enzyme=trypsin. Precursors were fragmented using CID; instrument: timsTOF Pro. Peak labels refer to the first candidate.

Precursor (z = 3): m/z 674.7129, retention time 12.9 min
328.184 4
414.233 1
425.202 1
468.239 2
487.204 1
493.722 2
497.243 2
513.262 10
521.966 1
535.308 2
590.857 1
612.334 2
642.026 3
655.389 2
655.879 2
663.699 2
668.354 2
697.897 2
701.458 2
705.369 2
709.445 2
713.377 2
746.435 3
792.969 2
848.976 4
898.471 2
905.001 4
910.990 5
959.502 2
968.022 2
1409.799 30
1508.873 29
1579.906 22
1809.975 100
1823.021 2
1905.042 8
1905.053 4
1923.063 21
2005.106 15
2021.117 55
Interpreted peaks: y10++ = 590.857 | y12 +TQ = 1409.799 | y13 +V = 1508.873 | y14 +A = 1579.906 | y16++ +DN = 905.001 | b3 +VLD = 328.184 | b5 +NA = 513.262 | b6 +V = 612.334 | b7 +T = 713.377 | y13-NH3++ = 746.435 | y17-NH3 = 1905.053 | b4-NH3 = 425.202
Likeliest peptide: VLDNAVTQIRPLQQQGIK at M+1
Probability correct: 0.70
Also possible: anything else (0.30)